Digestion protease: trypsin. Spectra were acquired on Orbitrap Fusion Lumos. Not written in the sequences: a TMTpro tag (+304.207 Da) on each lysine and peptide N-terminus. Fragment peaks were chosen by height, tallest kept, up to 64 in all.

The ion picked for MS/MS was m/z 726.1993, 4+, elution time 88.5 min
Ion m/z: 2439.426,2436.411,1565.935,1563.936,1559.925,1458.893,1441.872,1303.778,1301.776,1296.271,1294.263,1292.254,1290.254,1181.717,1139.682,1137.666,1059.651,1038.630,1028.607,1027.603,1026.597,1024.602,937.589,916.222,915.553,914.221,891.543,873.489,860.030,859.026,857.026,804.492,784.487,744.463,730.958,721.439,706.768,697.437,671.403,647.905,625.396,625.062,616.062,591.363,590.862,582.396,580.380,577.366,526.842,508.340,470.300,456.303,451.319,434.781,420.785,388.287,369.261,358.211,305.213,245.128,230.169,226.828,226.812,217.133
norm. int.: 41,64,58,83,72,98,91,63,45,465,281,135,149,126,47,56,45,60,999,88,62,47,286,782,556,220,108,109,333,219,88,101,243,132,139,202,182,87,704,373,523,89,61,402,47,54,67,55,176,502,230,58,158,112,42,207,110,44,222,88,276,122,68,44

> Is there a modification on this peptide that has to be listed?
No, none to report.

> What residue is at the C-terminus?
It is lysine (K).

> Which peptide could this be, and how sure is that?
KMALELFKPFIYGK - 0.99

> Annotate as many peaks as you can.
217.133 = internal-PF-CO, 245.128 = internal-PF, 305.213 = intact tag, 358.211 = internal-PFI, 369.261 = b1++, 434.781 = b2++, 451.319 = y1+, 470.300 = b3++, 508.340 = y2+, 526.842 = b4++, 580.380 = internal-FK, 591.363 = b5++, 625.396 = b8+++, 647.905 = b6++, 671.403 = y3+, 706.768 = b10+++, 721.439 = b7++, 730.958 = y7++, 744.463 = b11+++, 784.487 = y4+, 804.492 = y8++, 937.589 = b8++, 1028.607 = y6+, 1059.651 = b10++, 1181.717 = b5+, 1441.872 = b7+

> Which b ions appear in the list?
b1, b2, b3, b4, b5, b6, b7, b8, b10 and b11.

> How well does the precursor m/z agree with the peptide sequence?
The theoretical m/z is 726.2000, which gives an error of -0.9 ppm.

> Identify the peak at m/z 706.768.
m/z 706.768 is due to b10+++, that is, the first 10 residues (KMALELFKPF), charge 3+.